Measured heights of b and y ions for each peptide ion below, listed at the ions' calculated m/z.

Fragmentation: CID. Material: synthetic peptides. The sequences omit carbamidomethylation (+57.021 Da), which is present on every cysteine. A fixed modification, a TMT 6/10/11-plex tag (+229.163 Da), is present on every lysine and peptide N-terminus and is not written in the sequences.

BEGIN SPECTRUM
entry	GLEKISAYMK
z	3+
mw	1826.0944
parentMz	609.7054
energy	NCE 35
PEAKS
188.642  4 "y1^2"
287.192  7 "b1"
376.276  59 "y1"
400.276  11 "b2"
443.792  37 "b4^2"
471.270  4 "y6^2"
500.334  63 "b5^2"
507.316  30 "y2"
529.318  33 "b3"
543.850  67 "b6^2"
579.368  56 "b7^2"
649.899  63 "y7^2"
660.900  52 "b8^2"
670.380  33 "y3"
714.420  26 "y8^2"
726.420  26 "b9^2"
741.417  22 "y4"
770.962  15 "y9^2"
828.449  100 "y5"
941.533  11 "y6"
999.660  4 "b5"
END SPECTRUM

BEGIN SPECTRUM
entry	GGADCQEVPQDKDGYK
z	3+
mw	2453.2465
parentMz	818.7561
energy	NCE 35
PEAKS
287.192  2 "b1"
344.213  2 "b2"
376.276  8 "y1"
415.250  5 "b3"
530.277  49 "b4"
534.826  81 "y5^2"
539.339  3 "y2"
592.340  5 "y6^2"
596.361  65 "y3"
656.369  2 "y7^2"
690.308  7 "b5"
704.895  100 "y8^2"
711.387  7 "y4"
754.430  28 "y9^2"
872.440  3 "b12^2"
882.980  2 "y11^2"
929.954  89 "b13^2"
947.409  41 "b7"
958.465  2 "b14^2"
962.996  35 "y12^2"
1020.509  5 "y13^2"
1039.996  8 "b15^2"
1046.477  43 "b8"
1056.028  2 "y14^2"
1068.645  7 "y5"
1084.538  3 "y15^2"
1143.530  1 "b9"
1183.672  2 "y6"
1271.589  2 "b10"
1311.731  2 "y7"
1386.616  19 "b11"
1408.784  19 "y8"
1507.852  2 "y9"
END SPECTRUM

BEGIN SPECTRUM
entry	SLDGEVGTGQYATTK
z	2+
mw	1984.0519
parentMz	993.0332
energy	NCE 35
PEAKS
317.202  8 "b1"
376.276  13 "y1"
430.286  10 "b2"
477.323  15 "y2"
545.313  100 "b3"
578.371  19 "y3"
602.335  8 "b4"
649.408  19 "y4"
731.377  60 "b5"
812.472  24 "y5"
830.446  35 "b6"
887.467  13 "b7"
940.530  6 "y6"
997.552  4 "y7"
1045.536  5 "b9"
1098.599  11 "y8"
1155.621  55 "y9"
1173.595  18 "b10"
1254.689  29 "y10"
1336.658  12 "b11"
1383.732  3 "y11"
1407.695  11 "b12"
1440.753  81 "y12"
1508.743  4 "b13"
1555.780  8 "y13"
1609.791  4 "b14"
1668.864  3 "y14"
END SPECTRUM

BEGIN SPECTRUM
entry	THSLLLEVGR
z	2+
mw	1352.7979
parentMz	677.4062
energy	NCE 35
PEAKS
232.140  4 "y2"
287.171  5 "y5^2"
331.209  50 "y3"
343.713  3 "y6^2"
391.242  24 "b5^2"
443.771  2 "y8^2"
447.784  11 "b6^2"
460.251  8 "y4"
468.277  12 "b2"
512.301  34 "y9^2"
555.309  10 "b3"
561.840  4 "b8^2"
573.336  12 "y5"
590.350  5 "b9^2"
668.393  100 "b4"
686.420  12 "y6"
781.477  25 "b5"
799.504  13 "y7"
886.536  31 "y8"
894.561  21 "b6"
1023.604  77 "b7"
1122.672  4 "b8"
1179.693  12 "b9"
END SPECTRUM

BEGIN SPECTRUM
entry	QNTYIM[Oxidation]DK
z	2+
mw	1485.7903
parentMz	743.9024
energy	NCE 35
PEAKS
358.229  17 "b1"
376.276  100 "y1"
472.272  11 "b2"
491.303  9 "y2"
573.319  14 "b3"
638.338  8 "y3"
736.383  15 "b4"
751.422  5 "y4"
849.467  19 "b5"
914.485  11 "y5"
996.502  5 "b6"
1015.533  8 "y6"
1111.529  68 "b7"
1129.576  19 "y7"
END SPECTRUM

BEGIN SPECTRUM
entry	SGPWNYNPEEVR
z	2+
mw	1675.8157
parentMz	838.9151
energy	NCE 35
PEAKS
274.187  23 "y2"
317.202  7 "b1"
374.224  17 "b2"
403.230  15 "y3"
453.719  3 "y7^2"
532.273  5 "y4"
629.325  38 "y5"
652.307  2 "y10^2"
657.356  17 "b4"
743.368  27 "y6"
771.399  32 "b5"
906.432  38 "y7"
934.462  28 "b6"
1020.474  28 "y8"
1048.505  100 "b7"
1206.554  2 "y9"
1274.600  32 "b9"
1303.607  23 "y10"
1360.628  33 "y11"
1403.643  50 "b10"
1502.711  23 "b11"
END SPECTRUM

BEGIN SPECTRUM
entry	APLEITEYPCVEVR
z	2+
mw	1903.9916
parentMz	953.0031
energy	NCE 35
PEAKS
274.187  5 "y2"
301.207  24 "b1"
398.260  3 "b2"
403.230  2 "y3"
502.298  1 "y4"
511.344  9 "b3"
640.387  45 "b4"
662.329  3 "y5"
753.471  23 "b5"
754.377  6 "y12^2"
759.382  50 "y6"
802.903  3 "y13^2"
854.518  13 "b6"
922.445  62 "y7"
983.561  42 "b7"
1051.488  18 "y8"
1146.624  46 "b8"
1152.535  52 "y9"
1243.677  1 "b9"
1265.620  40 "y10"
1394.662  14 "y11"
1403.708  2 "b10"
1502.776  3 "b11"
1507.746  4 "y12"
1604.799  100 "y13"
1631.819  13 "b12"
1730.887  5 "b13"
END SPECTRUM

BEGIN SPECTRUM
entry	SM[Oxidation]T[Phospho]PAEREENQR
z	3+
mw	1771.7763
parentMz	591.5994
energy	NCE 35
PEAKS
416.207  5 "y6^2"
417.220  3 "y3"
480.728  3 "y7^2"
546.263  3 "y4"
549.746  3 "b7^2"
564.773  100 "y9^2"
645.252  2 "b3"
675.306  1 "y5"
678.789  2 "b9^2"
799.840  1 "b11^2"
END SPECTRUM

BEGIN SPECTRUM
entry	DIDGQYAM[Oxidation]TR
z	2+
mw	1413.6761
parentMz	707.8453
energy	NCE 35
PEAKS
345.197  10 "b1"
573.308  100 "b3"
758.388  10 "b5"
842.383  70 "y7"
992.489  10 "b7"
END SPECTRUM

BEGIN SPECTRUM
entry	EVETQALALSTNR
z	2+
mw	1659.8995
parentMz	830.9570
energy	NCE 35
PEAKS
331.185  18 "y6^2"
359.213  91 "b1"
390.210  5 "y3"
458.281  50 "b2"
477.242  36 "y4"
537.799  9 "y10^2"
587.324  86 "b3"
590.326  36 "y5"
602.320  9 "y11^2"
651.854  5 "y12^2"
661.363  59 "y6"
688.371  36 "b4"
774.447  41 "y7"
816.430  68 "b5"
845.484  55 "y8"
887.467  86 "b6"
973.543  41 "y9"
1000.551  86 "b7"
1071.588  86 "b8"
1074.590  95 "y10"
1184.672  55 "b9"
1203.633  100 "y11"
1271.704  9 "b10"
1302.701  73 "y12"
1486.795  27 "b12"
END SPECTRUM

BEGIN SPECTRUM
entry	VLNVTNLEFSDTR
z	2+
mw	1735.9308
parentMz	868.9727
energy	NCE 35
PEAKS
276.167  46 "y2"
329.239  18 "b1"
391.194  1 "y3"
442.323  15 "b2"
478.226  2 "y4"
556.366  29 "b3"
625.294  29 "y5"
655.434  23 "b4"
754.337  8 "y6"
756.482  11 "b5"
870.525  2 "b6"
981.464  8 "y8"
983.609  17 "b7"
1082.511  27 "y9"
1112.651  40 "b8"
1181.580  13 "y10"
1259.720  12 "b9"
1295.623  26 "y11"
1346.752  5 "b10"
1408.707  37 "y12"
1461.779  100 "b11"
1562.826  4 "b12"
END SPECTRUM

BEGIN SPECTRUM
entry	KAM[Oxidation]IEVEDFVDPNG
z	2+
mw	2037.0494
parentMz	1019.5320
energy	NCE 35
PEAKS
402.162  2 "y4"
587.428  2 "b1"
638.373  3 "b7^2"
695.886  20 "b8^2"
769.420  14 "b9^2"
805.501  1 "b3"
818.955  14 "b10^2"
876.468  100 "b11^2"
918.585  1 "b4"
924.995  2 "b12^2"
982.016  4 "b13^2"
1047.627  2 "b5"
1146.696  2 "b6"
1275.738  2 "b7"
1390.765  3 "b8"
1537.834  2 "b9"
1636.902  4 "b10"
1751.929  6 "b11"
END SPECTRUM